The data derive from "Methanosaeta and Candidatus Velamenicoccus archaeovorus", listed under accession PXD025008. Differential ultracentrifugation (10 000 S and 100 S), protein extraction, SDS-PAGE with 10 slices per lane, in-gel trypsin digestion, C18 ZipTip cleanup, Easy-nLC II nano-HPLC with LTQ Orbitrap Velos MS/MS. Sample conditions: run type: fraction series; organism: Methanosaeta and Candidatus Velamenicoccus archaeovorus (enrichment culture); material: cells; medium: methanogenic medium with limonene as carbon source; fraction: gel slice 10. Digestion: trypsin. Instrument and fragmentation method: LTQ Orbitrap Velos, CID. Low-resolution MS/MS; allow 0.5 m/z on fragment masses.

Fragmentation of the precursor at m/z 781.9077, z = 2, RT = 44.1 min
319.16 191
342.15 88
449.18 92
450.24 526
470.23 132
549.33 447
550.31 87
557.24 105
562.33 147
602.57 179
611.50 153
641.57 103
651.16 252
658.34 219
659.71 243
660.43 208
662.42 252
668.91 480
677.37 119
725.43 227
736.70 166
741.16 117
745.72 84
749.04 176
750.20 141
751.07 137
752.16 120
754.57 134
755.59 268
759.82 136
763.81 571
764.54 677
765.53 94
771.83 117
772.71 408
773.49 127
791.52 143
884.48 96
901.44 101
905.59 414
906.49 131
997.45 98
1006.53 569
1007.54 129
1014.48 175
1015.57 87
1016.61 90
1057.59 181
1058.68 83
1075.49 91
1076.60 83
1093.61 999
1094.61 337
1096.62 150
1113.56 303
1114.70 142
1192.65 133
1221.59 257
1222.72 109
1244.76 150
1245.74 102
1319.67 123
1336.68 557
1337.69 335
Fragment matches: 319.16 (y3 +TAK), 450.24 (y4 +M), 549.33 (y5 +V), 662.42 (y6 +I), 791.52 (y7 +E), 905.59 (y8 +N), 1006.53 (y9 +T), 1093.61 (y10 +S), 1221.59 (y11 +Q), 611.50 (y11²⁺), 1336.68 (y12 +D), 668.91 (y12²⁺), 725.43 (y13²⁺ +L), 342.15 (b3 +LLD), 470.23 (b4 +Q), 557.24 (b5 +S), 658.34 (b6 +T), 901.44 (b8 +NE), 1014.48 (b9 +I), 1113.56 (b10 +V), 1244.76 (b11 +M), 1319.67 (y12-NH3), 884.48 (b8-NH3), 997.45 (b9-NH3), 1096.62 (b10-NH3), 772.71 (precursor-H2O²⁺), 550.31 (y5 13C), 906.49 (y8 13C), 1007.54 (y9 13C), 1015.57 (b9 13C), 1094.61 (y10 13C), 1114.70 (b10 13C), 1222.72 (y11 13C), 1245.74 (b11 13C), 1337.69 (y12 13C)
ID: LLDQSTNEIVMTAK
How sure: 99%
Modifications: none; Molecular formula: C66H115N17O24S; Cleavages seen: 11 of 13; Observed mass: 1561.801 Da